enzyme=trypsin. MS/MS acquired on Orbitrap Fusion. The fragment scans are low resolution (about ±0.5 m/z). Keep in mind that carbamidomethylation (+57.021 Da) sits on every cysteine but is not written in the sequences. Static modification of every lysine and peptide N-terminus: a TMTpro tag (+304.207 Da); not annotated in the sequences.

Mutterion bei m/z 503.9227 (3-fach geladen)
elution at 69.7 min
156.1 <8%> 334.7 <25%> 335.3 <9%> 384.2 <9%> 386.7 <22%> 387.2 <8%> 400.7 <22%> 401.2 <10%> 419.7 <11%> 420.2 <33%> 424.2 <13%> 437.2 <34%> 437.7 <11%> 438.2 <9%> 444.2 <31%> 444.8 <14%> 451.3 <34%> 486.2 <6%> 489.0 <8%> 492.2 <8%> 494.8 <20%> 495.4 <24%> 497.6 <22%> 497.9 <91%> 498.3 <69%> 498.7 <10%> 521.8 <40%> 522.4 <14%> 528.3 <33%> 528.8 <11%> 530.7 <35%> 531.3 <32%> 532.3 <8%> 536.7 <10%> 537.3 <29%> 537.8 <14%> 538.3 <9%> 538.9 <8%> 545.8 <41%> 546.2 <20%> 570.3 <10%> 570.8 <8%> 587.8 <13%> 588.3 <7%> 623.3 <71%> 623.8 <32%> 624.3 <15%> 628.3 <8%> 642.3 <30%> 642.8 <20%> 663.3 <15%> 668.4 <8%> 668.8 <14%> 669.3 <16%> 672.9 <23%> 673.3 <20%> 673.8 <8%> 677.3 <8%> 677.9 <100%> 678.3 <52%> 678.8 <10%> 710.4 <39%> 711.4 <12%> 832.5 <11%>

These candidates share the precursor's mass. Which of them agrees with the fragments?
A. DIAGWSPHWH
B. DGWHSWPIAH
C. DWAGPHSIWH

Option B: DGWHSWPIAH. How many b and y ions match? 6 for A, 13 for B and 6 for C.

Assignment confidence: 99%
Ions assigned: 156.1: y1, 400.7: b4^2, 420.2: b1, 424.2: y7^2, 437.2: y4, 444.2: b5^2, 497.9: p-18^3, 528.3: b6-18^2, 537.3: b6^2, 545.8: y9^2, 623.3: y5, 642.3: b8^2, 663.3: b3, 668.8: b9-18^2, 677.9: b9^2, 710.4: y6, 711.4: y6 iso1